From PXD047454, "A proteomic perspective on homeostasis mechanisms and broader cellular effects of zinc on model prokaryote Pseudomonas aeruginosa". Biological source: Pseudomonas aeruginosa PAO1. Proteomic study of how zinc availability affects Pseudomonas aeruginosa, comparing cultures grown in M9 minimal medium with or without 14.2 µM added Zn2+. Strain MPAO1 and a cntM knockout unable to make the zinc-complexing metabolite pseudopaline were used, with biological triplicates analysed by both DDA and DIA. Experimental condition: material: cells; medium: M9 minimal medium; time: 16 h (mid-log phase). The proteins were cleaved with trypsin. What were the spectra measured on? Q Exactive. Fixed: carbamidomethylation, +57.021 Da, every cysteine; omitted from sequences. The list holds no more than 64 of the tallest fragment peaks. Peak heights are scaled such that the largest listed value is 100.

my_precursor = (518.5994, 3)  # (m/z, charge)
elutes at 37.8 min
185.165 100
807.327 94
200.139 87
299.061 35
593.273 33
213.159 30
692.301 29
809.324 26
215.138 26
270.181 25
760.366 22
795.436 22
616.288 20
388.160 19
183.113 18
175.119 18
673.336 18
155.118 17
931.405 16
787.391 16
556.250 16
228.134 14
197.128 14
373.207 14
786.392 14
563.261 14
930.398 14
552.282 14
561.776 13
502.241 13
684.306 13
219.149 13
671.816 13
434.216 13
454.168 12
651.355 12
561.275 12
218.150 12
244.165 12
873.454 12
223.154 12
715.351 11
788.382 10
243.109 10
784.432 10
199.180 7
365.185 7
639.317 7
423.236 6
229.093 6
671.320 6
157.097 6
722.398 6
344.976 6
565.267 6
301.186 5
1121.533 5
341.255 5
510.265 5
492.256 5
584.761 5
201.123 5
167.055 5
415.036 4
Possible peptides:
#1 VIGVGGGGGNAVNHM(ox)AK	high
Elemental formula: C64H108N22O21S; Calculated mass: 1552.7780 Da; Precursor mass error: -1.1 ppm; Bond coverage: 9 of 16; Species: Pseudomonas aeruginosa; Neutral mass: 1552.776 Da
Ions assigned: y2 218.150, y3 365.185, y4 502.241, y5 616.288, y6 715.351, y7 786.392, y13 2+ 593.273, y15 2+ 671.320, b2 213.159, b3 270.181, y2-H2O 200.139, y2-NH3 201.123, y3-CH4SO 301.186, y4-NH3 2+ 243.109, y6-CH4SO 651.355, y7-CH4SO 722.398, y12-NH3 2+ 556.250, y13-CH4SO 2+ 561.275, y13-NH3 2+ 584.761, y15-CH4SO 2+ 639.317, a2 185.165, internal GGN 229.093, y13-CH4SO 2+ isotope 561.776